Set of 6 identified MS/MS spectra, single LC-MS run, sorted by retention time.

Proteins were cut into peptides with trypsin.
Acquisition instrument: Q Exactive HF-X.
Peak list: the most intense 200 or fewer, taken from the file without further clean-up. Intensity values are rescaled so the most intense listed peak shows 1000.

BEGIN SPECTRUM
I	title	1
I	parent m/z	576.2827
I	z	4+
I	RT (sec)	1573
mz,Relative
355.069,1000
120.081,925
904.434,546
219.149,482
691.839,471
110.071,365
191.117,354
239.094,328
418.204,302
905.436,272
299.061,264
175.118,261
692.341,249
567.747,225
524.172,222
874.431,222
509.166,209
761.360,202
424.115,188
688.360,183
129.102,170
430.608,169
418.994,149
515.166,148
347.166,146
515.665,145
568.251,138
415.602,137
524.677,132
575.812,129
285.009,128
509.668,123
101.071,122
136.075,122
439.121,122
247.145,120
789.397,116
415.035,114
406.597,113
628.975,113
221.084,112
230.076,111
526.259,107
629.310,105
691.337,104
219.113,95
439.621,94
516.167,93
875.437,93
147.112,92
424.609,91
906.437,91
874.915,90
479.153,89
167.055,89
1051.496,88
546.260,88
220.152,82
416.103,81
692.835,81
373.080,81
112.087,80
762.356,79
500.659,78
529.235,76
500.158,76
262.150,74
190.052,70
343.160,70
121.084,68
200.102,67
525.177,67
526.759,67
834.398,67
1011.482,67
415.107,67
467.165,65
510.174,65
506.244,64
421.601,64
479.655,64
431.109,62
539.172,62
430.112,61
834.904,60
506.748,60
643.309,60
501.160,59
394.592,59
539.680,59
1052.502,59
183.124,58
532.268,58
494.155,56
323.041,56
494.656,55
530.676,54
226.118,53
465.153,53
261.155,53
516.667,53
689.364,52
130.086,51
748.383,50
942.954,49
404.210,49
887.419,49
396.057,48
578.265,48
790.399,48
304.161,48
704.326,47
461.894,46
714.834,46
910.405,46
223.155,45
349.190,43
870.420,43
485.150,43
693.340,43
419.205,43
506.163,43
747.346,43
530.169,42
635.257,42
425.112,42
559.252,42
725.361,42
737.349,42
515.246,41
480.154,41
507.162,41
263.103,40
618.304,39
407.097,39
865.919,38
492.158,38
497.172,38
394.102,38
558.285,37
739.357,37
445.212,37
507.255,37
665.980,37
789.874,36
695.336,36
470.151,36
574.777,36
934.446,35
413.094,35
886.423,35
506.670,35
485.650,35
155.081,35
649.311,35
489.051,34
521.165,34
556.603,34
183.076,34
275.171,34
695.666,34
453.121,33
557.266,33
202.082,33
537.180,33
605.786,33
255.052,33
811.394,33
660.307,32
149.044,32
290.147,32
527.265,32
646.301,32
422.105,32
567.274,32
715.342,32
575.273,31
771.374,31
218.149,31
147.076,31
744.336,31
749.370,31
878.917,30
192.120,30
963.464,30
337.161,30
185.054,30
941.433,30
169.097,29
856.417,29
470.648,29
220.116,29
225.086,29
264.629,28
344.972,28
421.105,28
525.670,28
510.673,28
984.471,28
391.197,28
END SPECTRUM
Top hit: AFAQHGLTDNVHHIGSAQAGDR
Match probability: 0.99
What each peak is:
- 120.081: Imm-F
- 110.071: Imm-H
- 191.117: a2
- 418.204: b4
- 175.118: y1
- 874.431: y9
- 761.360: y8
- 347.166: y3
- 101.071: Imm-Q
- 628.975: b18³⁺
- 629.310: b18³⁺ isotope
- 219.113: b2
- 875.437: y9 isotope
- 546.260: y5
- 112.087: Imm-R-NH3
- 529.235: y5-NH3
- 262.150: a3
- 121.084: Imm-F isotope
- 834.398: b16-H2O²⁺
- 1011.482: y10
- 506.244: y10²⁺
- 834.904: b16-H2O²⁺ isotope
- 506.748: y10²⁺ isotope
- 942.954: b18²⁺
- 704.326: y7
- 714.834: b13²⁺
- 870.420: b17-NH3²⁺
- 419.205: b4 isotope
- 725.361: b7
- 865.919: y17-NH3²⁺
- 695.336: y20³⁺
- 934.446: b18-NH3²⁺
- 695.666: y20³⁺ isotope
- 290.147: b3
- 646.301: b12²⁺
- 715.342: b13²⁺ isotope
- 771.374: b14²⁺
- 744.336: y8-NH3
- 878.917: b17²⁺
- 192.120: a2 isotope
- 337.161: int(AQH)
- 941.433: b9
- 856.417: y9-H2O
- 220.116: b2 isotope
- 264.629: y5-H2O²⁺

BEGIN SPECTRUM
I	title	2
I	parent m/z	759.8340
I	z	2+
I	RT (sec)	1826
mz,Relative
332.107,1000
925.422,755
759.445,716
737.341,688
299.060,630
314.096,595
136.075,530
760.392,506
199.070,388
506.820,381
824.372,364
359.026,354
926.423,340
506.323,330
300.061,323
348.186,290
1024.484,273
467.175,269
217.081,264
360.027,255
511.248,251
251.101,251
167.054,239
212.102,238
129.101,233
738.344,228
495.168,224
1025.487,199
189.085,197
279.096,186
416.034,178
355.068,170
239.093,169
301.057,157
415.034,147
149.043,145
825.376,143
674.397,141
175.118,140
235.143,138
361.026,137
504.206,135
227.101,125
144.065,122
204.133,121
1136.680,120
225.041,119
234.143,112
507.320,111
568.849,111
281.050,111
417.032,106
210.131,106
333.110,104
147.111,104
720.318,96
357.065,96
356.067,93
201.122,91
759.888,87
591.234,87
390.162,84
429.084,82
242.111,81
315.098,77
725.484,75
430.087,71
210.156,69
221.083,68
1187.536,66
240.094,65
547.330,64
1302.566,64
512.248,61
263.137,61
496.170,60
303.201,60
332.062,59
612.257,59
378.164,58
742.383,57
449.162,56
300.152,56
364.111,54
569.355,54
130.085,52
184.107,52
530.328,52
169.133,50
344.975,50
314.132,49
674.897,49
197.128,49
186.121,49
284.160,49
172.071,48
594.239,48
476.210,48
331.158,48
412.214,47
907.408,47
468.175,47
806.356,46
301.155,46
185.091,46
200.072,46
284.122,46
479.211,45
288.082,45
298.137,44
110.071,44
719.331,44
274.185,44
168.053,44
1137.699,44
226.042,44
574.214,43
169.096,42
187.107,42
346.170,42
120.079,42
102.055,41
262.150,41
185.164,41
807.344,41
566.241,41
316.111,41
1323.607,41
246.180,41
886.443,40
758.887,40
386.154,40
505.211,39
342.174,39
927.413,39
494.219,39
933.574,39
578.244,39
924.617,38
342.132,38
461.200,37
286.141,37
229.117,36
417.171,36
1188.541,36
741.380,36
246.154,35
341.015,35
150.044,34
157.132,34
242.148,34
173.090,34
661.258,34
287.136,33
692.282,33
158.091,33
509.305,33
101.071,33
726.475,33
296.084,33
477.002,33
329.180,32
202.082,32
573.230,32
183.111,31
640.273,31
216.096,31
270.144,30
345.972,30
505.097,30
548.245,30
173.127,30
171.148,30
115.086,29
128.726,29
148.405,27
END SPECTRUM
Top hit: DTDYVTSPEYNSK
Match probability: 0.99
What each peak is:
- 332.107: b3
- 925.422: y8
- 737.341: y6
- 314.096: b3-H2O
- 136.075: Imm-Y
- 199.070: b2-H2O
- 824.372: y7
- 926.423: y8 isotope
- 348.186: y3
- 1024.484: y9
- 467.175: a4
- 217.081: b2
- 511.248: y4
- 251.101: int(DY-CO)
- 129.101: y1-H2O
- 738.344: y6 isotope
- 495.168: b4
- 1025.487: y9 isotope
- 189.085: a2
- 279.096: int(DY)
- 825.376: y7 isotope
- 235.143: int(YV-CO)
- 504.206: int(PEYN)
- 227.101: int(PE)
- 234.143: y2
- 333.110: b3 isotope
- 147.111: y1
- 720.318: y6-NH3
- 201.122: int(VT)
- 591.234: int(PEYNS)
- 390.162: int(PEY)
- 315.098: b3-H2O isotope
- 1187.536: y10
- 1302.566: y11
- 512.248: y4 isotope
- 263.137: int(YV)
- 496.170: b4 isotope
- 378.164: int(DYV)
- 130.085: y1-NH3
- 314.132: int(SPE)
- 594.239: b5
- 331.158: y3-NH3
- 907.408: y8-H2O
- 468.175: a4 isotope
- 806.356: y7-H2O
- 185.091: int(SP)
- 200.072: b2-H2O isotope
- 479.211: int(TDYV)
- 719.331: y6-H2O
- 102.055: Imm-E
- 807.344: y7-NH3
- 566.241: a5
- 505.211: int(PEYN) isotope
- 494.219: y4-NH3
- 1188.541: y10 isotope
- 202.082: int(NS)
- 183.111: int(VT-H2O)
- 173.127: int(VT-CO)

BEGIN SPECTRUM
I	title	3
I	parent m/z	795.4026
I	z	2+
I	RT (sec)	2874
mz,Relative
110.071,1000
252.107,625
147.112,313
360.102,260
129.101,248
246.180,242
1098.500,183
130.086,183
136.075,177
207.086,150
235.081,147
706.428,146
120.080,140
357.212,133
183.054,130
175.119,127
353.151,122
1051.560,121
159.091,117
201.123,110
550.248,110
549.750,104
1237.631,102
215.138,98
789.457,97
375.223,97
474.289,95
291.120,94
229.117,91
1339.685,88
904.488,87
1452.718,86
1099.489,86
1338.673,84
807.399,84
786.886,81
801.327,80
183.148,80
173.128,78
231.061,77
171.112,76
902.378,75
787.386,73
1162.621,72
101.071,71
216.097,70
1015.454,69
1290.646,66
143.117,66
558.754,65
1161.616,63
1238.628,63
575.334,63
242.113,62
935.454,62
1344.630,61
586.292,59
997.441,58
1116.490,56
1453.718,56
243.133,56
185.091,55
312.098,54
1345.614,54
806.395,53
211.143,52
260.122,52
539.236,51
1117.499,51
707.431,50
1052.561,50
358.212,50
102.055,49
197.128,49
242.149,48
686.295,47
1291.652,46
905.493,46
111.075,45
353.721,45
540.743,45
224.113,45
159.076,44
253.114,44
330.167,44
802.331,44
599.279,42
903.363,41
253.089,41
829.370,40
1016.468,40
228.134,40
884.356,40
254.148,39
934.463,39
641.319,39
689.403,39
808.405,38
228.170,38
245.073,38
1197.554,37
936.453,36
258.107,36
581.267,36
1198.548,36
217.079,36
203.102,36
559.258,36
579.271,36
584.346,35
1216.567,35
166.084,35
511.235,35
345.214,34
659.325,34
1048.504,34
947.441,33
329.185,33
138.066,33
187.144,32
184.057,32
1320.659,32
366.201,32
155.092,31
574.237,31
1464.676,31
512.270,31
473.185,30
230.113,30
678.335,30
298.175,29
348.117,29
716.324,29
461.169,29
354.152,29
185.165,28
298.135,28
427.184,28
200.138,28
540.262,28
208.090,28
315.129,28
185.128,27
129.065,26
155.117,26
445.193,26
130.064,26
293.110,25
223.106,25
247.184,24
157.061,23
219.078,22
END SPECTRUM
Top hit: HNTWFDTLTVEVK
Match probability: 0.99
What each peak is:
- 110.071: Imm-H
- 252.107: b2
- 147.112: y1
- 129.101: y1-H2O
- 246.180: y2
- 1098.500: b9-H2O
- 130.086: y1-NH3
- 235.081: b2-NH3
- 120.080: Imm-F
- 357.212: y3-H2O
- 353.151: b3
- 1051.560: y9
- 159.091: Imm-W
- 201.123: int(TV)
- 550.248: b9-NH3²⁺
- 549.750: b9-H2O²⁺
- 1237.631: y10
- 215.138: int(TL)
- 789.457: y7
- 375.223: y3
- 474.289: y4
- 229.117: int(VE)
- 1339.685: y11 isotope
- 904.488: y8
- 1452.718: y12
- 1099.489: b9-NH3
- 1338.673: y11
- 786.886: parent-NH3²⁺
- 801.327: b6
- 173.128: int(TV-CO)
- 902.378: b7
- 787.386: parent-NH3²⁺ isotope
- 216.097: int(NT)
- 1015.454: b8
- 558.754: b9²⁺
- 1238.628: y10 isotope
- 575.334: y5
- 1344.630: b11
- 997.441: b8-H2O
- 1116.490: b9
- 1453.718: y12 isotope
- 539.236: b4
- 1117.499: b9 isotope
- 1052.561: y9 isotope
- 358.212: y3-H2O isotope
- 102.055: Imm-E
- 197.128: int(TL-H2O)
- 686.295: b5
- 905.493: y8 isotope
- 111.075: Imm-H isotope
- 224.113: a2
- 802.331: b6 isotope
- 599.279: b10-H2O²⁺
- 884.356: b7-H2O
- 228.170: y2-H2O
- 1197.554: b10-H2O
- 1198.548: b10-H2O isotope
- 217.079: int(DT)
- 559.258: b9²⁺ isotope
- 511.235: a4
- 187.144: int(TL-CO)
- 1320.659: y11-H2O
- 354.152: b3 isotope
- 247.184: y2 isotope

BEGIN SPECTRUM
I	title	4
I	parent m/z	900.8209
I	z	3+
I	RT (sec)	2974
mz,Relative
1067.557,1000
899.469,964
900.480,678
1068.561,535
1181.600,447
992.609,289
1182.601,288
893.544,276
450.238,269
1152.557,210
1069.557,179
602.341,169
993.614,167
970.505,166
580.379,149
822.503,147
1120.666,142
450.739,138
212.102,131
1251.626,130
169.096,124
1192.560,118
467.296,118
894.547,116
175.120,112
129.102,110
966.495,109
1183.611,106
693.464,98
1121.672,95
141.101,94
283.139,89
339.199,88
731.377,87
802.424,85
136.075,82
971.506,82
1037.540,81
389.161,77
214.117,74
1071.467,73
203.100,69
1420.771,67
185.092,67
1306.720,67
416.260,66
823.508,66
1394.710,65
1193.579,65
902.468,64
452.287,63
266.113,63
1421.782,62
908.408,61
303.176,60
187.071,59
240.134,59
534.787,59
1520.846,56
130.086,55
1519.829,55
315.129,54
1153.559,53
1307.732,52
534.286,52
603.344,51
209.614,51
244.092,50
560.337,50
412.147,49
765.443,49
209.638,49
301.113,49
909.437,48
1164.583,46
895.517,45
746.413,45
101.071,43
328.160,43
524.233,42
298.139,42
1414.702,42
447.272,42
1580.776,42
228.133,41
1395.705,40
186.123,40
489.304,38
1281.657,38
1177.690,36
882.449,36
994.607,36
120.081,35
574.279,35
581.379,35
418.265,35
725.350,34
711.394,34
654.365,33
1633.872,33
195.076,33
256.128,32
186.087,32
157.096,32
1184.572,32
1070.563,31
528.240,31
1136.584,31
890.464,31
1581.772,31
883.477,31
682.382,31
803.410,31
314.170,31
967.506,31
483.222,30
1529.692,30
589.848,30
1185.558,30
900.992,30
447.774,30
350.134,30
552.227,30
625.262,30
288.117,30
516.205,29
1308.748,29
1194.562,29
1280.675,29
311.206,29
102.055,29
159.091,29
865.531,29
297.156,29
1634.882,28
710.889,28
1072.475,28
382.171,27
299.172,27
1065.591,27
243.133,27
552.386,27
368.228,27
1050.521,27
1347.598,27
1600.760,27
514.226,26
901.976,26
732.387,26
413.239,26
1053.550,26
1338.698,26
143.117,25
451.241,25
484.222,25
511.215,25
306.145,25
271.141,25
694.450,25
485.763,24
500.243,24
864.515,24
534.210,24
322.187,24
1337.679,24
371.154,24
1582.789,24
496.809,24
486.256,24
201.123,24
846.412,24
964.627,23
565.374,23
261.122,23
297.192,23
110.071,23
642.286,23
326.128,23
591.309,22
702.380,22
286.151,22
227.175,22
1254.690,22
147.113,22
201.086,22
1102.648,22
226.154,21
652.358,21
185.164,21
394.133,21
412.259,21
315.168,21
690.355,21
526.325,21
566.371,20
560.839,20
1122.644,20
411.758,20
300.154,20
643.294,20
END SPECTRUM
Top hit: KPAAVILEAVQGEGGVNPAPAEWLQR
Match probability: 0.99
What each peak is:
- 1067.557: y9
- 1068.561: y9 isotope
- 1181.600: y10
- 992.609: b10
- 1182.601: y10 isotope
- 893.544: b9
- 450.238: y7²⁺
- 1069.557: y9 2nd isotope
- 602.341: y4
- 993.614: b10 isotope
- 970.505: y8
- 580.379: b6
- 822.503: b8
- 1120.666: b11
- 450.739: y7²⁺ isotope
- 212.102: int(NP)
- 169.096: int(PA)
- 467.296: b5
- 894.547: b9 isotope
- 175.120: y1
- 129.102: int(GV-CO)
- 1183.611: y10 2nd isotope
- 693.464: b7
- 1121.672: b11 isotope
- 141.101: int(PA-CO)
- 283.139: int(NPA)
- 339.199: int(PAAV)
- 731.377: y5
- 802.424: y6
- 971.506: y8 isotope
- 214.117: int(VN)
- 1420.771: b15
- 1306.720: b13
- 416.260: y3
- 823.508: b8 isotope
- 1394.710: y13
- 452.287: int(PAAVI)
- 1421.782: b15 isotope
- 303.176: y2
- 187.071: int(GE)
- 240.134: int(PAA)
- 534.787: y9²⁺ isotope
- 1519.829: b16
- 315.129: int(QGE)
- 1307.732: b13 isotope
- 534.286: y9²⁺
- 603.344: y4 isotope
- 244.092: int(GEG)
- 301.113: int(GEGG)
- 1164.583: y10-NH3
- 101.071: Imm-Q
- 328.160: int(GGVN)
- 298.139: int(PAE)
- 447.272: b9²⁺
- 1580.776: y15
- 228.133: int(VQ)
- 1395.705: y13 isotope
- 186.123: int(VN-CO)
- 1177.690: b12
- 882.449: y7-NH3
- 581.379: b6 isotope
- 711.394: b15²⁺ isotope
- 1633.872: b17
- 186.087: int(QG)
- 157.096: int(GV)
- 1070.563: y9 3rd isotope
- 1581.772: y15 isotope
- 682.382: b14²⁺
- 314.170: int(LEA)
- 447.774: b9²⁺ isotope
- 1280.675: y11
- 102.055: Imm-E
- 159.091: Imm-W
- 1634.882: b17 isotope
- 710.889: b15²⁺
- 299.172: int(AVQ)
- 243.133: int(LE)
- 552.386: a6
- 368.228: b4
- 1050.521: y9-NH3
- 732.387: y5 isotope
- 413.239: int(LEAV)
- 451.241: y7²⁺ 2nd isotope
- 271.141: int(GVN)
- 1337.679: y12
- 1582.789: y15 2nd isotope
- 496.809: b10²⁺
- 846.412: y16-NH3²⁺
- 297.192: b3
- 591.309: y10²⁺
- 702.380: b15-NH3²⁺
- 286.151: y2-NH3
- 227.175: int(IL)
- 201.086: int(EA)
- 1102.648: b11-H2O
- 226.154: b2
- 412.259: b8²⁺ isotope
- 411.758: b8²⁺
- 300.154: int(EAV)

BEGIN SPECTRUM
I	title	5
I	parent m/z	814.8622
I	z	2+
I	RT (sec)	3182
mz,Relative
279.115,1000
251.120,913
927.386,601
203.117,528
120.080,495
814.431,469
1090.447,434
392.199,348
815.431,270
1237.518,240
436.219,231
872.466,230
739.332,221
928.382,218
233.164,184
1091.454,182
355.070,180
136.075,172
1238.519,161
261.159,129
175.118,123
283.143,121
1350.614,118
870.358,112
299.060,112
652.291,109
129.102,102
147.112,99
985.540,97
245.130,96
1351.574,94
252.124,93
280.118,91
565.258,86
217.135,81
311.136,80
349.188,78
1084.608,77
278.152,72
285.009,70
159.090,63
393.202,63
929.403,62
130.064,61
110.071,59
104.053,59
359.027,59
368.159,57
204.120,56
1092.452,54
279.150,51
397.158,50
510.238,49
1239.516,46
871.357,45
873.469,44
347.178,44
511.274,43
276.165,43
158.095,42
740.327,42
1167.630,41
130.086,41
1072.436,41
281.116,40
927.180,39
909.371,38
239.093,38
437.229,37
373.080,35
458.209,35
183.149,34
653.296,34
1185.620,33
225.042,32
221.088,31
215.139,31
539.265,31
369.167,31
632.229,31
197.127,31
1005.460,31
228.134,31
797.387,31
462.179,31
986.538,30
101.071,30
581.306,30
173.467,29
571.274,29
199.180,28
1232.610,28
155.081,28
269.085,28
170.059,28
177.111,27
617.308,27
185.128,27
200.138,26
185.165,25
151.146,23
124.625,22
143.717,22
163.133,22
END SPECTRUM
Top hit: FMLFYGMSSESAMK
Match probability: 0.99
What each peak is:
- 279.115: b2
- 251.120: a2
- 927.386: y9
- 120.080: Imm-F
- 1090.447: y10
- 392.199: b3
- 1237.518: y11
- 436.219: y4
- 739.332: y7
- 928.382: y9 isotope
- 233.164: int(LF-CO)
- 1091.454: y10 isotope
- 136.075: Imm-Y
- 1238.519: y11 isotope
- 261.159: int(LF)
- 283.143: int(FY-CO)
- 1350.614: y12
- 870.358: y8
- 652.291: y6
- 129.102: y1-H2O
- 147.112: y1
- 245.130: int(ML)
- 1351.574: b12
- 252.124: a2 isotope
- 280.118: b2 isotope
- 565.258: y5
- 217.135: int(ML-CO)
- 311.136: int(FY)
- 349.188: y3
- 278.152: y2
- 393.202: b3 isotope
- 104.053: Imm-M
- 368.159: int(FYG)
- 1092.452: y10 2nd isotope
- 1239.516: y11 2nd isotope
- 871.357: y8 isotope
- 511.274: a4
- 130.086: y1-NH3
- 1072.436: y10-H2O
- 909.371: y9-H2O
- 653.296: y6 isotope
- 539.265: b4

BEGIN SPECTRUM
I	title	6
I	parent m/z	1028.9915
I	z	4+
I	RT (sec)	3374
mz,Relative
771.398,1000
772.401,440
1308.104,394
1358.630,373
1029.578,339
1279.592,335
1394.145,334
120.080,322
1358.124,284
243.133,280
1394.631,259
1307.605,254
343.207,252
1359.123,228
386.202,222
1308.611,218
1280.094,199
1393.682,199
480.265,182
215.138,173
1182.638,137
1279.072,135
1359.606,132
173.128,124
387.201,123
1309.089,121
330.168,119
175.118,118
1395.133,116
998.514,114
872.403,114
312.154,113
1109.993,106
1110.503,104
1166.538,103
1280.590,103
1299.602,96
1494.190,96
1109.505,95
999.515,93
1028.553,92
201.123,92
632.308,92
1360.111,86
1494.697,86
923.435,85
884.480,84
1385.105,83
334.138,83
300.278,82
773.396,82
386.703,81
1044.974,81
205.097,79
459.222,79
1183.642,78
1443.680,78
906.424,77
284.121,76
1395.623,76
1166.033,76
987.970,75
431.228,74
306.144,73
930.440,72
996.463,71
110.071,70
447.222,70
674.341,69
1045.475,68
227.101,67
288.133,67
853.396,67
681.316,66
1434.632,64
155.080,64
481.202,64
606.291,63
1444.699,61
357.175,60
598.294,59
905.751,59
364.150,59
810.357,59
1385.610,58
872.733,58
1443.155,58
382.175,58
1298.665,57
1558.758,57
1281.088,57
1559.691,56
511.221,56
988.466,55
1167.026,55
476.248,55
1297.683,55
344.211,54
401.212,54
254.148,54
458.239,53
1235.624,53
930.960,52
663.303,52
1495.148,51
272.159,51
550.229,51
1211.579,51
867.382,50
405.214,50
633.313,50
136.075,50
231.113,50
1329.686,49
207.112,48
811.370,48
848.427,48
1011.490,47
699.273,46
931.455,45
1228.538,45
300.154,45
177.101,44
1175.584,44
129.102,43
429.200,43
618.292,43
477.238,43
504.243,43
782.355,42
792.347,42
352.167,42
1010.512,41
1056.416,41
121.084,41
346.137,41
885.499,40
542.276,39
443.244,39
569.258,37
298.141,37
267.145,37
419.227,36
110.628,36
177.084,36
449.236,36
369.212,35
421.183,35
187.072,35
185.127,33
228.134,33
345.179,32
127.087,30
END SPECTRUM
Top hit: IETFFGELGFSVATGPEIEDDYHNFDALNIPGHHPAR
Match probability: 0.99
What each peak is:
- 771.398: y7
- 772.401: y7 isotope
- 1308.104: y23²⁺ isotope
- 1358.630: y24²⁺ isotope
- 120.080: Imm-F
- 1358.124: y24²⁺
- 243.133: b2
- 1307.605: y23²⁺
- 343.207: y3
- 1359.123: y24²⁺ 2nd isotope
- 386.202: y7²⁺
- 1308.611: y23²⁺ 2nd isotope
- 480.265: y4
- 215.138: a2
- 1182.638: y11
- 1279.072: y22²⁺
- 175.118: y1
- 998.514: y9
- 1166.538: y20²⁺ isotope
- 1109.505: y19²⁺
- 999.515: y9 isotope
- 884.480: y8
- 1385.105: y25-NH3²⁺
- 334.138: int(FGE)
- 386.703: y7²⁺ isotope
- 1044.974: y18²⁺
- 205.097: int(FG)
- 1183.642: y11 isotope
- 284.121: int(GPE)
- 1166.033: y20²⁺
- 110.071: Imm-H
- 447.222: int(FGEL)
- 674.341: y6
- 1045.475: y18²⁺ isotope
- 227.101: int(PE)
- 155.080: int(GP)
- 481.202: int(FFGE)
- 357.175: int(GELG)
- 905.751: y24³⁺
- 1385.610: y25-NH3²⁺ isotope
- 1443.155: y26²⁺
- 1558.758: y14
- 1297.683: y12
- 344.211: y3 isotope
- 254.148: int(VAT-H2O)
- 272.159: int(VAT)
- 405.214: int(LGFS)
- 136.075: Imm-Y
- 848.427: y15²⁺
- 300.154: int(GEL)
- 177.101: int(FG-CO)
- 429.200: int(PGHH)
- 121.084: Imm-F isotope
- 187.072: int(GE)
- 185.127: int(AL)
- 228.134: int(LN)
- 127.087: int(GP-CO)